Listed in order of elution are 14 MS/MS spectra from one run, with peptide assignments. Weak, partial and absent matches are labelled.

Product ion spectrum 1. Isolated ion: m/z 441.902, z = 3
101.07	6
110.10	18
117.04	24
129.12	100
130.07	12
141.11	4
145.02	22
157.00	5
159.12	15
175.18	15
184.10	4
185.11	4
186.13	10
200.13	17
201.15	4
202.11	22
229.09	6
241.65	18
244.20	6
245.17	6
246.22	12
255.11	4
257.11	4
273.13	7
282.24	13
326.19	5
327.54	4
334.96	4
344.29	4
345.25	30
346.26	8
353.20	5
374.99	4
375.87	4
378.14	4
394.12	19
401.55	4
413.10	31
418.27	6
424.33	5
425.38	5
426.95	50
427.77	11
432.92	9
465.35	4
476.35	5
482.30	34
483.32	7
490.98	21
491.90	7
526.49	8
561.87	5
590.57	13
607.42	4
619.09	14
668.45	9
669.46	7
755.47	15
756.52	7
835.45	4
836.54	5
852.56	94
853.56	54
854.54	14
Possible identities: {"SGGAAKPSWHVAR": "near certain, 99%"}
Share of listed intensity explained: 66%
Protein: Uncharacterized protein (TGME49_282180, A0A125YV77)
Protein's organism: Toxoplasma gondii
Observed mass: 1322.684 Da
Order not fixed by the main ion series: none
Labelled peaks:
m/z 852.56: y7
m/z 853.56: y7 13C
m/z 426.95: y7²⁺
m/z 482.30: y4
m/z 413.10: y12³⁺ or b9-H2O²⁺
m/z 345.25: y3
m/z 117.04: a2
m/z 202.11: b3
m/z 145.02: b2
m/z 490.98: y8²⁺
m/z 394.12: y11³⁺
m/z 241.65: y4²⁺
m/z 110.10: imm(H)
m/z 159.12: imm(W)
m/z 755.47: y6
m/z 175.18: y1
m/z 619.09: y12²⁺
m/z 590.57: y11²⁺
m/z 246.22: y2
m/z 668.45: y5
m/z 526.49: y9²⁺
m/z 756.52: y6 13C
m/z 483.32: y4 13C
m/z 273.13: b4
m/z 561.87: y10²⁺
m/z 326.19: b5-H2O
m/z 835.45: y7-NH3
m/z 184.10: b3-H2O
m/z 255.11: b4-H2O
m/z 465.35: y4-NH3
m/z 344.29: b5

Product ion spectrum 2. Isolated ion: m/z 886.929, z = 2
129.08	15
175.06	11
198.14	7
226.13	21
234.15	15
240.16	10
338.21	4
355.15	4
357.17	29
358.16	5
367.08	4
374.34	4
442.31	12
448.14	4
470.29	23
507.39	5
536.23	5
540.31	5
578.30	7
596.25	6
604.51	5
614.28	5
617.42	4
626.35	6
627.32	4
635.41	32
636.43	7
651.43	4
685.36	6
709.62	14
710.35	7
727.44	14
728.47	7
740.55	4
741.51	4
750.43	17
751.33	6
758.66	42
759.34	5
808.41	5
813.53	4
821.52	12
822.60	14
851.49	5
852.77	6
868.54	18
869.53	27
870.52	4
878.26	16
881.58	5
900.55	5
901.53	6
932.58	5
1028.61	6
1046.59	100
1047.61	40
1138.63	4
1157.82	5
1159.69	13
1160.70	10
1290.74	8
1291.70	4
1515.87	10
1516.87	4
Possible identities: {"EKPQMLPQAN(deam)GASGESK": "near certain, 99%"}
Share of listed intensity explained: 64%
Protein: Rhoptry metalloprotease toxolysin TLN1 (TLN1, S8G9G0)
Protein's organism: Toxoplasma gondii
Observed mass: 1771.843 Da
Order not fixed by the main ion series: P7-Q8, S13-E15, S16-K17
Labelled peaks:
m/z 1046.59: y11
m/z 758.66: y15²⁺
m/z 1047.61: y11 13C
m/z 635.41: y7
m/z 750.43: y8
m/z 878.26: precursor-H2O²⁺
m/z 129.08: y1-H2O
m/z 234.15: y2
m/z 727.44: b6
m/z 709.62: b6-H2O
m/z 822.60: y16²⁺
m/z 1159.69: y12
m/z 821.52: y9
m/z 240.16: b2-H2O
m/z 1515.87: y15
m/z 1160.70: y12 13C
m/z 1290.74: y13
m/z 578.30: y6
m/z 636.43: y7 13C
m/z 728.47: b6 13C
m/z 596.25: b5-H2O
m/z 1028.61: y11-H2O
m/z 751.33: y8 13C
m/z 507.39: y5
m/z 614.28: b5
m/z 932.58: y10-NH3
m/z 338.21: b3-NH3
m/z 1291.70: y13 13C
m/z 813.53: y16-H2O²⁺
m/z 1138.63: b10
m/z 1516.87: y15 13C
m/z 617.42: y7-H2O
m/z 355.15: b3

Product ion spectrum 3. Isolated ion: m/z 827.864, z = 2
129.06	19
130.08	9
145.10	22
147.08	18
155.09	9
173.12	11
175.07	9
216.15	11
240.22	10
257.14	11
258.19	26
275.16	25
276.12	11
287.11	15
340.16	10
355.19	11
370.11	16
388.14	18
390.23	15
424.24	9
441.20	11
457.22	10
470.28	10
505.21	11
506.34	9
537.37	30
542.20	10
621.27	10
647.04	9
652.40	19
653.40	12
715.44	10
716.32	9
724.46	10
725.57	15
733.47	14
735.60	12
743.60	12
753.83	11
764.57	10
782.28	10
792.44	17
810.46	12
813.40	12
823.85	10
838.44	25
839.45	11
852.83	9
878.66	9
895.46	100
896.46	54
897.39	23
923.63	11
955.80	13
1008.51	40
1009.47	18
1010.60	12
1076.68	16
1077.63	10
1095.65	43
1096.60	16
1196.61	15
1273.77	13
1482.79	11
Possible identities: {"ATN(deam)GNTSLGGEDFDQK": "toss-up, 60%", "ATNGN(deam)TSLGGEDFDQK": "toss-up, 40%"}
The doubt is over which residue is modified.
Protein: Heat shock protein (TGME49_251780, A0A125YYP6)
Protein's organism: Toxoplasma gondii
Observed mass: 1653.713 Da
Labelled peaks for the leading candidate:
m/z 895.46: y8
m/z 896.46: y8 13C
m/z 1095.65: y10
m/z 1008.51: y9
m/z 537.37: y4
m/z 258.19: y2-NH3
m/z 838.44: y7
m/z 275.16: y2
m/z 145.10: a2
m/z 652.40: y5
m/z 1009.47: y9 13C
m/z 147.08: y1
m/z 792.44: y15²⁺
m/z 1096.60: y10 13C
m/z 390.23: y3
m/z 1196.61: y11
m/z 173.12: b2
m/z 839.45: y7 13C
m/z 1482.79: y14
m/z 257.14: y2-H2O
m/z 441.20: b5-H2O
m/z 542.20: b6-H2O
m/z 155.09: b2-H2O

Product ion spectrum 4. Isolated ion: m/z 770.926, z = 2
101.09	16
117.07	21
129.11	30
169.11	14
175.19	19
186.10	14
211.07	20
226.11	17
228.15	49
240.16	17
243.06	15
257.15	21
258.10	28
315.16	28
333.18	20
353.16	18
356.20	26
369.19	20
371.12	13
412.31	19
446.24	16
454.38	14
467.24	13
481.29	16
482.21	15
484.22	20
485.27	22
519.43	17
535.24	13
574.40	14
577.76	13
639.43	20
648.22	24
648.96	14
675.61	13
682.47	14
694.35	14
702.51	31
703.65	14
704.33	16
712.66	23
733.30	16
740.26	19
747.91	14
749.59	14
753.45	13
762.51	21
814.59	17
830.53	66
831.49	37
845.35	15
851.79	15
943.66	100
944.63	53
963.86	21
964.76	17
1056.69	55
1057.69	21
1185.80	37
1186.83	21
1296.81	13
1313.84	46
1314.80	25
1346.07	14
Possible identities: {"VQQQ(deam)IIQQQLSAR": "likely, 70%", "VQQQIIQ(deam)QQLSAR": "long shot, 15%", "VQQQIIQQ(deam)QLSAR": "long shot, 10%"}
The doubt is over which residue is modified.
Protein: Alveolin domain containing intermediate filament IMC1 (ALV1, A0A125YFV7)
Protein's organism: Toxoplasma gondii
Observed mass: 1539.837 Da
Labelled peaks for the leading candidate:
m/z 943.66: y8
m/z 830.53: y7
m/z 1056.69: y9
m/z 944.63: y8 13C
m/z 228.15: b2
m/z 1313.84: y11
m/z 1185.80: y10
m/z 831.49: y7 13C
m/z 702.51: y6
m/z 356.20: b3
m/z 1314.80: y11 13C
m/z 485.27: b4
m/z 1186.83: y10 13C
m/z 1057.69: y9 13C
m/z 333.18: y3
m/z 175.19: y1
m/z 446.24: y4
m/z 694.35: b6-NH3
m/z 703.65: y6 13C
m/z 574.40: y5
m/z 1296.81: y11-NH3
m/z 467.24: b4-H2O

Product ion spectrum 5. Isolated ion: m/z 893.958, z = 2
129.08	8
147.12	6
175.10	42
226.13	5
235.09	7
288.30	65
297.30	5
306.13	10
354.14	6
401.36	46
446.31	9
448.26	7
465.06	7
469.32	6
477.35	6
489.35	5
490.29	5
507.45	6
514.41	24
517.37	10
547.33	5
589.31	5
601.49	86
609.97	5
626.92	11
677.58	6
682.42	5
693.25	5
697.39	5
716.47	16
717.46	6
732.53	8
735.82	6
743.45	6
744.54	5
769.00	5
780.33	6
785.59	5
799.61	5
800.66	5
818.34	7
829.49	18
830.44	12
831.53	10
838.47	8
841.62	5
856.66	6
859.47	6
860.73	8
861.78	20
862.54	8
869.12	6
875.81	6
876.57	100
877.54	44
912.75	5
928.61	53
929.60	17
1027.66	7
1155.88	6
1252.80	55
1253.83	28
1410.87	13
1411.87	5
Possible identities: {"YAAAGTPGAVPN(deam)AQTQLR": "very likely, 85%", "something unlisted": "long shot, 15%"}
Share of listed intensity explained: 44%
Protein: Cyclic nucleotide-binding domain-containing protein (TGME49_219070, S8EN17)
Protein's organism: Toxoplasma gondii
Observed mass: 1785.901 Da
Order not fixed by the main ion series: Y1-A2, P7-A9, A13-Q16
Labelled peaks:
m/z 288.30: y2
m/z 1252.80: y12
m/z 928.61: y8
m/z 175.10: y1
m/z 1253.83: y12 13C
m/z 514.41: y9²⁺
m/z 929.60: y8 13C
m/z 716.47: y6
m/z 1410.87: y14
m/z 626.92: y12²⁺
m/z 306.13: b3
m/z 517.37: y4 or b6-H2O
m/z 831.53: y7
m/z 732.53: y15-H2O²⁺ or a9
m/z 1027.66: y9
m/z 235.09: b2
m/z 507.45: a6
m/z 859.47: b10
m/z 743.45: b9-NH3
m/z 677.58: y13²⁺
m/z 717.46: y6 13C
m/z 1411.87: y14 13C
m/z 841.62: b10-H2O

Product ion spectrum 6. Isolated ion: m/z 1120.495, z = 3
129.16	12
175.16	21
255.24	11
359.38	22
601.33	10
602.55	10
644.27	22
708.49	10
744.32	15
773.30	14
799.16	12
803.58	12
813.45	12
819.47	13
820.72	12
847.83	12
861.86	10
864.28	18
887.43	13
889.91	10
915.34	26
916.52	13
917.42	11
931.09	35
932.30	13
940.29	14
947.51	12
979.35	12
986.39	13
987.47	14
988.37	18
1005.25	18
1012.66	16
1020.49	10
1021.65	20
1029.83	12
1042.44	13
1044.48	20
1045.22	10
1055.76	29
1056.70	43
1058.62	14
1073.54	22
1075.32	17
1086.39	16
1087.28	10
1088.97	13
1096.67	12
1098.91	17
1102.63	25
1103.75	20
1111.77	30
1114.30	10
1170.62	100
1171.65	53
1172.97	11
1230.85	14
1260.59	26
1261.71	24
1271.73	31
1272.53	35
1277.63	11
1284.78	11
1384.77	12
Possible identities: {"DRGEQGEDEEDKDNAGDLLTPSAPSEAGDSPR via the M+2 peak": "very likely, 90%"}
Share of listed intensity explained: 33%
Protein: RING-type E3 ubiquitin transferase (TGME49_261450, S8GLX9)
Protein's organism: Toxoplasma gondii
Observed mass: 3358.463 Da (M+2 peak)
Order not fixed by the main ion series: D1-D8, E9-D11, K12-D17, P24-D29, S30-P31
Labelled peaks:
m/z 1170.62: y12
m/z 931.09: b17²⁺
m/z 1271.73: y13
m/z 915.34: y9
m/z 1260.59: b11
m/z 1261.71: b11 13C
m/z 1073.54: y11
m/z 359.38: y3
m/z 175.16: y1
m/z 987.47: b18²⁺
m/z 916.52: y9 13C
m/z 986.39: y10
m/z 887.43: b8
m/z 1029.83: y30³⁺ or b30³⁺
m/z 1384.77: y14
m/z 255.24: y2-NH3 or b2-NH3

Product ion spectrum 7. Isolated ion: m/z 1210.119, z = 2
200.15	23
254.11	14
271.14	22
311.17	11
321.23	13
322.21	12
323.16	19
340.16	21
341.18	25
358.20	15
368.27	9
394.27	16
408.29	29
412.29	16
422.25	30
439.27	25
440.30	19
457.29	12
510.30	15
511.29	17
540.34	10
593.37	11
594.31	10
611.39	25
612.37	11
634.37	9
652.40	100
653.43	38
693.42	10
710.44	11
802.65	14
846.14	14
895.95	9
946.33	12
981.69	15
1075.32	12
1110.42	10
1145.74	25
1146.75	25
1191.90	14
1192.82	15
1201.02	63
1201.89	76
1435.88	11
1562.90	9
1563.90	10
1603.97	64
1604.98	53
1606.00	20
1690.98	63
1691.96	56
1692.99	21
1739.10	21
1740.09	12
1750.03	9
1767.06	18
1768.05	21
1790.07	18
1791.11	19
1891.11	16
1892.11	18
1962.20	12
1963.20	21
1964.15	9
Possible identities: {"QAASVATVSPAASRPSEGVPFSSSK via the M+1 peak": "near certain, 99%"}
Share of listed intensity explained: 67%
Protein: Uncharacterized protein (TGME49_202220, S8F387)
Protein's organism: Toxoplasma gondii
Observed mass: 2418.223 Da (M+1 peak)
Order not fixed by the main ion series: P10-A11, A12-V19, P20-F21, S23-K25
Labelled peaks:
m/z 652.40: y6
m/z 1603.97: y16
m/z 1201.02: precursor-H2O²⁺
m/z 1690.98: y17
m/z 1691.96: y17 13C
m/z 1604.98: y16 13C
m/z 653.43: y6 13C
m/z 408.29: y4
m/z 439.27: b5-H2O
m/z 611.39: b7-H2O
m/z 341.18: b4-NH3
m/z 1145.74: y24²⁺
m/z 200.15: b2
m/z 271.14: b3
m/z 340.16: b4-H2O
m/z 1768.05: b19 13C
m/z 1791.11: y18 13C
m/z 1892.11: y19 13C
m/z 1790.07: y18
m/z 1767.06: b19
m/z 511.29: b6-NH3
m/z 1891.11: y19
m/z 358.20: b4
m/z 510.30: b6-H2O
m/z 981.69: y20²⁺
m/z 802.65: y16²⁺
m/z 846.14: y17²⁺
m/z 254.11: b3-NH3
m/z 321.23: y3
m/z 1962.20: y20
m/z 457.29: b5
m/z 946.33: y19²⁺
m/z 710.44: b8-H2O
m/z 1435.88: y14
m/z 1110.42: y23²⁺
m/z 1750.03: b19-NH3
m/z 634.37: y6-H2O

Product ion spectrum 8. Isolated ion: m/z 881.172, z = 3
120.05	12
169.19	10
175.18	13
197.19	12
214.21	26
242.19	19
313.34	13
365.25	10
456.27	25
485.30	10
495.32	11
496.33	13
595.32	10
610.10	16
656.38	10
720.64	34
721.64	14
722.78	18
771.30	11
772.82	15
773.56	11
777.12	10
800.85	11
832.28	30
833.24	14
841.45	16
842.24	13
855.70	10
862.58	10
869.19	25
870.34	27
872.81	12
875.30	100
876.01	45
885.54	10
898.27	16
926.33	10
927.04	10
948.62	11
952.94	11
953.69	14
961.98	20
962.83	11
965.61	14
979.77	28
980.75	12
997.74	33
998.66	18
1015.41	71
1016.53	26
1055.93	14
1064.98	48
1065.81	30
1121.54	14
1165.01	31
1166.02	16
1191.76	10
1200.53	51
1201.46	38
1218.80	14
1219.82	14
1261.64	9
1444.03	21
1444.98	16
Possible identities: {"QLASIVAYLHTPKPESGKPVIVHR via the M+1 peak": "near certain, 99%"}
Share of listed intensity explained: 49%
Protein: Protein kinase (TGRH88_075390, A0A7J6K3F8)
Protein's organism: Toxoplasma gondii
Observed mass: 2640.494 Da (M+1 peak)
Order not fixed by the main ion series: Q1-L2, S4-I5, H10-T11, P12-K13, P14-K18, P19-H23
Labelled peaks:
m/z 875.30: precursor-H2O³⁺
m/z 1015.41: y18²⁺
m/z 1200.53: y22²⁺
m/z 1064.98: y19²⁺
m/z 720.64: y6
m/z 1165.01: y21²⁺
m/z 979.77: y17²⁺
m/z 214.21: a2
m/z 1444.03: y13
m/z 242.19: b2
m/z 722.78: y13²⁺
m/z 898.27: y16²⁺
m/z 1444.98: y13 13C
m/z 610.10: y11²⁺
m/z 841.45: y15²⁺
m/z 721.64: y6 13C
m/z 1218.80: y11
m/z 1121.54: y20²⁺ or y10
m/z 1055.93: y19-H2O²⁺
m/z 313.34: b3
m/z 496.33: b5-NH3
m/z 175.18: y1
m/z 800.85: y22³⁺
m/z 777.12: y21³⁺

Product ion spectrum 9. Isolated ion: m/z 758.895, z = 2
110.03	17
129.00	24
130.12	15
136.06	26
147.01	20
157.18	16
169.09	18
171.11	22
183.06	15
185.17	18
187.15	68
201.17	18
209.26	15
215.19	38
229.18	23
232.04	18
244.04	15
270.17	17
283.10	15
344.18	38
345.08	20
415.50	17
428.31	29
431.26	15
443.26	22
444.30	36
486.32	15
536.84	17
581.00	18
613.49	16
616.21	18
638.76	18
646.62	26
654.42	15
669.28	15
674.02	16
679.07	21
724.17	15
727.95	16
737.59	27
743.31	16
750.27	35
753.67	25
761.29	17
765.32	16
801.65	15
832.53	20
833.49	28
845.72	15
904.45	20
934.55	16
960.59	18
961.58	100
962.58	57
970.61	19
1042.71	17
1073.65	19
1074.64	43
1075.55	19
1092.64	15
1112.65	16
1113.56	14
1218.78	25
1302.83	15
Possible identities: {"TIEVLGAN(deam)AGC(cam)VVGR": "likely, 75%", "something unlisted": "long shot, 25%"}
Observed mass: 1515.775 Da
Labelled peaks:
m/z 961.58: y10
m/z 187.15: a2
m/z 962.58: y10 13C
m/z 1074.64: y11
m/z 344.18: b3
m/z 215.19: b2
m/z 750.27: precursor-H2O²⁺
m/z 833.49: y8
m/z 443.26: b4
m/z 904.45: y9
m/z 1075.55: y11 13C
m/z 232.04: y2
m/z 613.49: b6
m/z 157.18: y1-H2O
m/z 1302.83: y13

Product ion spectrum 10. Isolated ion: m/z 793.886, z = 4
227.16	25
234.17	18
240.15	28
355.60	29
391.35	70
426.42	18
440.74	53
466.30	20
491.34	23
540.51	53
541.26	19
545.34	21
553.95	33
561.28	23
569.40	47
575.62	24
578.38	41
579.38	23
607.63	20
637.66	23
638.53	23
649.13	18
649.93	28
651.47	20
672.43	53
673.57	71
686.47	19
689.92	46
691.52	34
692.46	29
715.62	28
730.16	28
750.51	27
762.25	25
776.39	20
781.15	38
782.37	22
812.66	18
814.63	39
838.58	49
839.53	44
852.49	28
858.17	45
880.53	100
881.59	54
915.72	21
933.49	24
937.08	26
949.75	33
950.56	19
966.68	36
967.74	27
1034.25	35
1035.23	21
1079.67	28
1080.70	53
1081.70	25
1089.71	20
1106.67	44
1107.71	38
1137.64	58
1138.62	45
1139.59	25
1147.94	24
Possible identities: {"N(deam)GRPHFAVPEPAALSGAGASFPC(cam)AHPGGWQK": "very likely, 90%"}
Share of listed intensity explained: 44%
Protein: Uncharacterized protein (TGME49_224700, S8F0H4)
Protein's organism: Toxoplasma gondii
Observed mass: 3171.515 Da
Order not fixed by the main ion series: N1-P4, H5-A7, V8-E10, P11-A13, G16-A17, G18-A19, S20-F21, P22-H25, P26-K31
Labelled peaks:
m/z 880.53: y8 or b8
m/z 673.57: b13²⁺
m/z 391.35: b7²⁺
m/z 1137.64: y10
m/z 440.74: b8²⁺ or y8²⁺
m/z 672.43: y6
m/z 569.40: y10²⁺
m/z 689.92: y21³⁺
m/z 1138.62: y10 13C
m/z 858.17: y17²⁺
m/z 1106.67: b10
m/z 814.63: y16²⁺
m/z 1107.71: b10 13C
m/z 1034.25: y21²⁺
m/z 553.95: b10²⁺
m/z 852.49: a8
m/z 730.16: b14²⁺
m/z 750.51: y14²⁺
m/z 545.34: b5-H2O
m/z 1089.71: y22-H2O²⁺ or b10-NH3
m/z 686.47: y12²⁺
m/z 426.42: b4

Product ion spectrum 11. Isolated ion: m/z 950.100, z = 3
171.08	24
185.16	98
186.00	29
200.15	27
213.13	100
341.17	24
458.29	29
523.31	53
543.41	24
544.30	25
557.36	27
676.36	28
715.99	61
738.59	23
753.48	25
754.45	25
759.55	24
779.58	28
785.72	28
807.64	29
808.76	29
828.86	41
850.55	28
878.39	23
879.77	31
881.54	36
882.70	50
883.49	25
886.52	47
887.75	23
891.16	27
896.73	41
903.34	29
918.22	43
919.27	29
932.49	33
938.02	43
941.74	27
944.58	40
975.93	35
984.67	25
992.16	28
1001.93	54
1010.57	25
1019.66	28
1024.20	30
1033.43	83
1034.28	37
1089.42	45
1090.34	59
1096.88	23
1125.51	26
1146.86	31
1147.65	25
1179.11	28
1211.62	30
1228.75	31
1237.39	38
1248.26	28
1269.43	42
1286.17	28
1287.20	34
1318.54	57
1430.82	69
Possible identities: {"IVVDENIDDAFVC(cam)EM(ox)AEKTEGFSGR via the M+1 peak": "very likely, 95%"}
Share of listed intensity explained: 30%
Protein: ATPase, AAA family protein (TGME49_234420, A0A125YNK2)
Protein's organism: Toxoplasma gondii
Observed mass: 2847.278 Da (M+1 peak)
Order not fixed by the main ion series: I1-V2, V3-E5, F11-V12, C13-E14, M15-A16, T19-E20, G21-R25
Labelled peaks:
m/z 213.13: b2
m/z 185.16: a2
m/z 1033.43: y18²⁺
m/z 1318.54: y23²⁺
m/z 523.31: y5
m/z 882.70: y15²⁺
m/z 1089.42: y19²⁺
m/z 918.22: y16²⁺
m/z 881.54: y8
m/z 1146.86: y20²⁺
m/z 1228.75: y11
m/z 1010.57: y9
m/z 753.48: y7
m/z 759.55: y13²⁺

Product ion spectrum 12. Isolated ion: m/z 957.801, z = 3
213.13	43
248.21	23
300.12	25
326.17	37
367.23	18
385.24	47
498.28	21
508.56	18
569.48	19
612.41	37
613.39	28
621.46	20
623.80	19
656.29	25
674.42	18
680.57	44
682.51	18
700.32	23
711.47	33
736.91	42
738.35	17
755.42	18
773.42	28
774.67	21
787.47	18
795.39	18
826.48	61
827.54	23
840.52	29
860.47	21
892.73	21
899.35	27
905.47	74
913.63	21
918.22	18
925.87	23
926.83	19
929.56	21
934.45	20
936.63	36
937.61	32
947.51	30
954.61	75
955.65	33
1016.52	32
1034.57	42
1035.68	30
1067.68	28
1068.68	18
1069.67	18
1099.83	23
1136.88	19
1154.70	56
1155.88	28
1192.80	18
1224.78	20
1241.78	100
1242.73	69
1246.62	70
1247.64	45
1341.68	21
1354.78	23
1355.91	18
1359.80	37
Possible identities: {"ASPN(deam)SESGTVSSSPDLLSSLQDVNIHTK": "very likely, 85%", "something unlisted": "long shot, 15%"}
Share of listed intensity explained: 46%
Protein: P-type Ca(2+) transporter (Q5IH90)
Protein's organism: Toxoplasma gondii
Observed mass: 2870.381 Da
Order not fixed by the main ion series: P3-S7, G8-S13, P14-L16, T27-K28
Labelled peaks:
m/z 1241.78: y11
m/z 954.61: y8
m/z 905.47: y26³⁺
m/z 1242.73: y11 13C
m/z 826.48: y7
m/z 1154.70: y10
m/z 385.24: y3
m/z 612.41: y5
m/z 711.47: y6
m/z 955.65: y8 13C
m/z 840.52: y15²⁺
m/z 1155.88: y10 13C
m/z 1067.68: y9
m/z 656.29: b7-H2O
m/z 1354.78: y12
m/z 1099.83: y21²⁺
m/z 827.54: y7 13C
m/z 248.21: y2
m/z 498.28: y4
m/z 934.45: y27³⁺
m/z 621.46: y11²⁺
m/z 1355.91: y12 13C
m/z 367.23: y3-H2O
m/z 674.42: b7
m/z 1068.68: y9 13C

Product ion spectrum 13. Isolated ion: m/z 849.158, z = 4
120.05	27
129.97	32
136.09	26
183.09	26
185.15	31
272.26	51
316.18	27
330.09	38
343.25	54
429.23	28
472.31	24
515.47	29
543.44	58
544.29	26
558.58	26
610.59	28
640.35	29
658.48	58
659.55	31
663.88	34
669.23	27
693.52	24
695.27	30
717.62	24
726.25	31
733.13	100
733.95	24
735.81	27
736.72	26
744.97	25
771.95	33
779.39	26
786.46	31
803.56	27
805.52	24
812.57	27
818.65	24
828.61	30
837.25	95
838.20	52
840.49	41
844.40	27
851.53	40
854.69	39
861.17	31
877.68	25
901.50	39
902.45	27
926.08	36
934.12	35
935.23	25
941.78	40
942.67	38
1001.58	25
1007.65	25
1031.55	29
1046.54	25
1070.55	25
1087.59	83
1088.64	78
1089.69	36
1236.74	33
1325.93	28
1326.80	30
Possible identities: {"NKQQQLFC(cam)VAC(cam)QTFLPASALGEDQDAEAPR via the M+1 peak": "very likely, 90%"}
Share of listed intensity explained: 28%
Protein: Sjogren's syndrome/scleroderma autoantigen 1 (Autoantigen p27) protein (TGME49_212260, S8GEK6)
Protein's organism: Toxoplasma gondii
Observed mass: 3392.603 Da (M+1 peak)
Order not fixed by the main ion series: N1-F14, P16-L20, G21-E22, P29-R30
Labelled peaks:
m/z 1087.59: y10
m/z 658.48: y6
m/z 543.44: y5
m/z 343.25: y3
m/z 272.26: y2
m/z 901.50: y8
m/z 934.12: b15²⁺
m/z 786.46: y7
m/z 659.55: y6 13C
m/z 640.35: y6-H2O
m/z 902.45: y8 13C
m/z 120.05: imm(F)
m/z 544.29: y5 13C
m/z 1070.55: y10-NH3
m/z 877.68: b14²⁺
m/z 472.31: y4

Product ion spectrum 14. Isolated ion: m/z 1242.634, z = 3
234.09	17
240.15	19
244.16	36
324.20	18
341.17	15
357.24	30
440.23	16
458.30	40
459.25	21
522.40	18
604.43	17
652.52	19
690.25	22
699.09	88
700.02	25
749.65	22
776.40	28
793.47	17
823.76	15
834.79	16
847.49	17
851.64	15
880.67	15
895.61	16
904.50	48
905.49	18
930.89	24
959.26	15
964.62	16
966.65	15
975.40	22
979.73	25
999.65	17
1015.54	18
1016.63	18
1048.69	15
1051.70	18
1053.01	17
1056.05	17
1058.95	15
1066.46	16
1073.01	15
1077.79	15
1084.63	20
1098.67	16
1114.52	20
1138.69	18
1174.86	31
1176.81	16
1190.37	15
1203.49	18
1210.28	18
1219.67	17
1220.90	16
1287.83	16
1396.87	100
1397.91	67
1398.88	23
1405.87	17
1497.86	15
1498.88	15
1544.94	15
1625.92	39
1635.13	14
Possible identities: {"GWLTPPEPTPQEVAQLQQVGATPGPLQGAGDGEALSK via the M+1 peak": "very likely, 90%"}
Share of listed intensity explained: 45%
Protein: Phosphatidate cytidylyltransferase (TGME49_281980, S8F6P0)
Protein's organism: Toxoplasma gondii
Observed mass: 3724.880 Da (M+1 peak)
Order not fixed by the main ion series: G1-W2, E7-V19, G20-A21, P23-Q27, G30-D31, G32-L35, S36-K37
Labelled peaks:
m/z 1396.87: y15
m/z 699.09: y15²⁺
m/z 1397.91: y15 13C
m/z 904.50: y10
m/z 458.30: b4
m/z 1625.92: y18
m/z 244.16: b2
m/z 357.24: b3
m/z 776.40: y8
m/z 749.65: y16²⁺
m/z 1114.52: b21²⁺
m/z 652.52: b6
m/z 905.49: y10 13C
m/z 1015.54: y11-NH3
m/z 604.43: y6
m/z 234.09: y2
m/z 847.49: y9
m/z 1497.86: y16
m/z 1498.88: y16 13C

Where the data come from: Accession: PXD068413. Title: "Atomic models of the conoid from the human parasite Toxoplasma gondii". The sample was prepared from Toxoplasma gondii. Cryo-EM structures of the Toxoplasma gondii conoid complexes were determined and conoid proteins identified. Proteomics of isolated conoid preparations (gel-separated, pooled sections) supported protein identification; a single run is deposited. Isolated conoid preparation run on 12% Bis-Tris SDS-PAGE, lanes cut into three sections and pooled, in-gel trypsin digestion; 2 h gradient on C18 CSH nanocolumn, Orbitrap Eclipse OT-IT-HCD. Proteins were digested with trypsin. The mass spectrometer used for acquisition was Orbitrap Eclipse. Fragments were measured at unit resolution, so match them within 0.5 m/z.